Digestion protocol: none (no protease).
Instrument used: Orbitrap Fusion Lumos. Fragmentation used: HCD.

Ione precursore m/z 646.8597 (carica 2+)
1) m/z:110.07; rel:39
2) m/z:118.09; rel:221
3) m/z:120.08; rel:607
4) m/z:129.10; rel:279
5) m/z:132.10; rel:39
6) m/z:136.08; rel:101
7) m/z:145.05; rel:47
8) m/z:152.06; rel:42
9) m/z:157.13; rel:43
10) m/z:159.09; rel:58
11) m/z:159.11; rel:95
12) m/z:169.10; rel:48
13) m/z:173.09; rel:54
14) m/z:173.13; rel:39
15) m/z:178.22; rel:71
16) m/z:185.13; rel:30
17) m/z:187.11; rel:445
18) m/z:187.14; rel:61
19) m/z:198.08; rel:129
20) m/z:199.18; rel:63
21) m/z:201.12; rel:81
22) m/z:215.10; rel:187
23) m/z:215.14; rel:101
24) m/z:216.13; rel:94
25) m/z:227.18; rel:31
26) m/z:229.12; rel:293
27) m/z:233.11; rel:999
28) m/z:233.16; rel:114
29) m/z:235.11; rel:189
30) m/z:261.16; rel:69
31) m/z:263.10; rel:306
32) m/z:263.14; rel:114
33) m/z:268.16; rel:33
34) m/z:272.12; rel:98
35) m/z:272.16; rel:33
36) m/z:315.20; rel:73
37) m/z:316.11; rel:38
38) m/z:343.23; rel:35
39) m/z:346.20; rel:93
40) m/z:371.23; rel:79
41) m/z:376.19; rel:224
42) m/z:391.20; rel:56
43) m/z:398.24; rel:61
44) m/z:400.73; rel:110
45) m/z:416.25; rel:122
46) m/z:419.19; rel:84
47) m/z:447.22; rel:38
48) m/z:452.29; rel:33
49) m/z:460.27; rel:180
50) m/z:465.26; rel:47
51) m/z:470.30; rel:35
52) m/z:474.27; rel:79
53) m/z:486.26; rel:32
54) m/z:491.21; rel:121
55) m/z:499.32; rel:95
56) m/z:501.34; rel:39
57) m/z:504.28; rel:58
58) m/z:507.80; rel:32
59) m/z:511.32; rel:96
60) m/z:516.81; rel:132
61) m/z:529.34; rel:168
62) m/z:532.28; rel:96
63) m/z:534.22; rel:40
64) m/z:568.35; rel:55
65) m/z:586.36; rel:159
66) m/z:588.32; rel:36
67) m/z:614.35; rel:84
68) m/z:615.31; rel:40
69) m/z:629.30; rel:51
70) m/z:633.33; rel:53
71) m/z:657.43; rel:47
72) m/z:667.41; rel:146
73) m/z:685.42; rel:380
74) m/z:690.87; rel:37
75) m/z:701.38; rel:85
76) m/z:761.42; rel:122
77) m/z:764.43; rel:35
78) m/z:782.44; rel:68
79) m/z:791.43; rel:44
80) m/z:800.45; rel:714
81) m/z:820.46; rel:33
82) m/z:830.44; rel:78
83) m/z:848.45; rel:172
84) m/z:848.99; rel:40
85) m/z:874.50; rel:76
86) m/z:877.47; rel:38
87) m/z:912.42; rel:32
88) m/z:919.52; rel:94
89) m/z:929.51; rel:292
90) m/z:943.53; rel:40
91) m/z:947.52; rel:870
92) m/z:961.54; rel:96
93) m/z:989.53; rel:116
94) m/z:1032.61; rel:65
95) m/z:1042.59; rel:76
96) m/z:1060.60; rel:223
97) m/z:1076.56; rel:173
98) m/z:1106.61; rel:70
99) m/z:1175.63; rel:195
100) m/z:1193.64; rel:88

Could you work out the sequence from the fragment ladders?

Neutral mass 1291.705 Da (precursor m/z 646.8597, 2+).

y ladder (C-terminus first), start = water + proton (19.018):
y1 118.09: +99.07 = V
y2 233.11: +115.02 = D
y3 346.20: +113.09 = L/I
y 877.47: +531.27 = residues not identified by this step
y 1106.61: +229.14 = maybe K + T; order not shown
y 1193.64: +87.03 = S
What is left from the last y ion to MH+: 99.07 = V

Reading from the N-terminal end, the b series starts at a proton (1.007):
b2 187.11: +186.10 = maybe S + V; order not shown
b3 315.20: +128.09 = K
b4 416.25: +101.05 = T
b5 529.34: +113.09 = L/I
b6 586.36: +57.02 = G
b7 685.42: +99.06 = V
b8 800.45: +115.03 = D
b9 947.52: +147.07 = F
b10 1060.60: +113.08 = L/I
b11 1175.63: +115.03 = D
From the last b ion up to MH+ less water: 99.07 = V

Sequence matched: VSKTLGVDFIDV (theoretical mass 1291.702 Da). The masses do not tell L from I, so that choice is not read from the ladders.

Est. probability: 99%
Assignments:
| m/z | ion |
|---|---|
| 118.09 | y1 |
| 233.11 | y2 |
| 346.20 | y3 |
| 877.47 | y8 |
| 1106.61 | y10 |
| 1193.64 | y11 |
| 187.11 | b2 |
| 315.20 | b3 |
| 416.25 | b4 |
| 529.34 | b5 |
| 586.36 | b6 |
| 685.42 | b7 |
| 800.45 | b8 |
| 400.73 | b8(2+) |
| 947.52 | b9 |
| 474.27 | b9(2+) |
| 1060.60 | b10 |
| 1175.63 | b11 |
| 588.32 | b11(2+) |
| 215.10 | y2-18 |
| 169.10 | b2-18 |
| 398.24 | b4-18 |
| 511.32 | b5-18 |
| 568.35 | b6-18 |
| 667.41 | b7-18 |
| 782.44 | b8-18 |
| 929.51 | b9-18 |
| 465.26 | b9-18(2+) |
| 1042.59 | b10-18 |
| 159.11 | a2 |
| 501.34 | a5 |
| 657.43 | a7 |
| 919.52 | a9 |
| 1032.61 | a10 |
| 187.14 | internal-TL-28 |
| 201.12 | internal-ID-28 |
| 215.14 | internal-TL |
| 216.13 | internal-SK |
| 229.12 | internal-ID |
| 233.16 | internal-FI-28 |
| 235.11 | internal-DF-28 |
| 261.16 | internal-FI |
| 263.10 | internal-DF |
| 272.12 | internal-GVD |
| 272.16 | internal-TLG |
| 343.23 | internal-KTL |
| 371.23 | internal-TLGV |
| 376.19 | internal-DFI |
| 419.19 | internal-GVDF |
| 491.21 | internal-DFID |
| 120.08 | Imm-F |